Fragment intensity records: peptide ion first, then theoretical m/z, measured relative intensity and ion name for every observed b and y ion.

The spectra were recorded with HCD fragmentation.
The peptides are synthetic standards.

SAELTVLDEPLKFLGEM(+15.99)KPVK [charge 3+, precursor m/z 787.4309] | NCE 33
147.1128(92) y_1
159.0764(814) b_2
288.1190(999) b_3
343.2340(352) y_3
401.2031(159) b_4
402.7178(18) y_7^2
471.3289(61) y_4
502.2508(132) b_5
532.7941(19) y_9^2
596.8416(58) y_10^2
601.3192(27) b_6
618.3643(53) y_5
701.9100(280) y_12^2
714.4033(25) b_7
747.4069(35) y_6
766.4313(188) y_13^2
804.4284(250) y_7
823.9448(260) y_14^2
880.4868(579) y_15^2
917.5125(137) y_8
930.0210(400) y_16^2
980.5448(774) y_17^2
1037.0868(271) y_18^2
1064.5809(171) y_9
1101.6082(116) y_19^2
1192.6759(53) y_10
1402.8126(85) y_12

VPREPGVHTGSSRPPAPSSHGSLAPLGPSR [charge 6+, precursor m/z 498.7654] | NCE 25
175.1190(24) y_1
180.1055(136) y_3^2
197.1284(5) b_2
208.6162(110) y_4^2
241.6397(32) b_4^2
262.1510(55) y_2
265.1583(15) y_5^2
291.4961(7) b_8^3
313.6847(899) y_6^2
318.6768(9) b_6^2
325.1786(12) b_9^3
344.1858(6) b_10^3
349.2032(108) y_7^2
359.2037(287) y_3
416.2252(969) y_4
436.7405(74) b_8^2
454.2408(20) b_13^3
482.2722(44) b_4
487.2643(32) b_9^2
529.3093(291) y_5
542.6218(20) b_16^3
543.2899(26) y_17^3
559.2911(61) b_11^2
603.9833(21) b_18^3
626.3621(999) y_6
632.9940(20) b_19^3
633.3335(44) y_13^2
636.3464(36) b_6
653.3449(11) y_20^3
672.3521(52) y_21^3
678.6803(17) b_20^3
697.3992(128) y_7
697.6875(15) b_21^3
706.0347(42) y_22^3
726.6981(56) b_22^3
735.4148(29) b_7
764.3928(18) b_23^3
788.0719(35) b_24^3
810.4832(40) y_8
814.4312(8) y_17^2
897.5153(11) y_9
954.5367(10) y_10

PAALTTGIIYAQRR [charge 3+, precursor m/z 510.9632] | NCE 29
169.0972(278) b_2
175.1190(41) y_1
240.1343(184) b_3
347.1932(36) y_5^2
353.2183(34) b_4
488.7880(20) y_8^2
530.3157(7) y_4
539.3118(82) y_9^2
555.3137(12) b_6
589.8356(348) y_10^2
612.3351(9) b_7
646.3777(285) y_11^2
681.8962(999) y_12^2
693.3791(450) y_5
717.4148(714) y_13^2

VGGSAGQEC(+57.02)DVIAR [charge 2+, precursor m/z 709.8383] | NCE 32
157.0972(96) b_2
175.1190(100) y_1
214.1186(79) b_3
246.1561(219) y_2
301.1506(62) b_4
359.2401(205) y_3
372.1878(51) b_5
429.2092(14) b_6
458.3085(170) y_4
495.7373(25) y_8^2
524.2480(38) y_9^2
557.2678(25) b_7
559.7666(41) y_10^2
573.3355(138) y_5
603.2826(28) y_11^2
631.7933(22) y_12^2
660.3041(52) y_13^2
686.3104(15) b_8
733.3661(390) y_6
862.4088(624) y_7
961.3680(20) b_10
990.4673(230) y_8
1047.4888(999) y_9
1060.4364(13) b_11
1118.5259(312) y_10
1173.5205(7) b_12
1205.5579(49) y_11
1262.5793(52) y_12
1319.6008(97) y_13

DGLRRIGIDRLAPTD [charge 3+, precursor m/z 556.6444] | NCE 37
134.0448(646) y_1
173.0557(58) b_2
235.0925(289) y_2
286.1397(28) b_3
299.6746(380) b_5^2
332.1452(999) y_3
384.7274(93) b_7^2
403.1823(95) y_4
441.2694(498) b_8^2
442.2408(60) b_4
498.7829(837) b_9^2
516.2664(38) y_5
576.8334(99) b_10^2
613.8462(139) y_11^2
668.8940(88) b_12^2
672.3675(388) y_6
768.4475(159) b_7
787.3945(139) y_7
900.4785(47) y_8
957.5000(143) y_9
996.5585(31) b_9
1070.5841(112) y_10

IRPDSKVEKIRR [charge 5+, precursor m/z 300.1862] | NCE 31
135.5999(16) b_2^2
175.1190(370) y_1
222.6557(24) y_3^2
270.1924(87) b_2
286.7032(220) y_4^2
310.2065(22) y_7^3
331.2201(28) y_2
339.2172(172) y_8^3
351.2245(465) y_5^2
377.5595(37) y_9^3
400.7587(999) y_6^2
409.9105(25) y_10^3
444.3041(24) y_3
464.8062(173) y_7^2
482.2722(26) b_4
508.3222(183) y_8^2
565.8356(114) y_9^2
572.3991(42) y_4
701.4417(24) y_5

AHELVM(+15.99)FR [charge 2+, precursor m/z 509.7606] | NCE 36
175.1190(126) y_1
209.1033(999) b_2
322.1874(67) y_2
338.1459(305) b_3
349.1705(11) b_6^2
451.2299(39) b_4
469.2228(32) y_3
474.2420(130) y_7^2
550.2984(20) b_5
568.2912(68) y_4
681.3752(152) y_5
697.3338(7) b_6
810.4178(230) y_6

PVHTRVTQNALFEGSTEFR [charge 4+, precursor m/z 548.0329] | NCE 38
175.1190(295) y_1
197.1284(99) b_2
226.1186(77) y_3^2
322.1874(320) y_2
334.1874(83) b_3
451.2299(110) y_3
460.2591(290) b_8^2
517.2805(999) b_9^2
552.2776(213) y_4
552.7991(886) b_10^2
609.3411(112) b_11^2
639.3097(164) y_5
696.3311(496) y_6
791.4523(96) b_7
825.3737(274) y_7
919.5108(65) b_8
972.4421(142) y_8
1104.5908(81) b_10

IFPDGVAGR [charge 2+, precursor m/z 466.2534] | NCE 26
175.1190(8) y_1
232.1404(7) y_2
261.1598(146) b_2
303.1775(48) y_3
336.1772(999) y_7^2
402.2459(9) y_4
409.7114(96) y_8^2
459.2674(174) y_5
574.2944(137) y_6
671.3471(849) y_7
818.4155(21) y_8

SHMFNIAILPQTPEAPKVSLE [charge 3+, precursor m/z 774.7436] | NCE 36
148.0604(142) y_1
225.0982(405) b_2
261.1445(96) y_2
348.1765(35) y_3
356.1387(437) b_3
365.6707(50) b_6^2
401.1892(62) b_7^2
447.2449(31) y_4
485.2662(157) y_9^2
503.2071(132) b_4
535.7900(21) y_10^2
575.3399(60) y_5
617.2501(522) b_5
648.3457(27) y_12^2
672.3926(620) y_6
730.3341(659) b_6
743.4298(268) y_7
801.3712(999) b_7
872.4724(61) y_8
914.4553(555) b_8
969.5251(510) y_9
1027.5393(172) b_9
1070.5729(145) y_10
1198.6313(20) y_11
1295.6842(150) y_12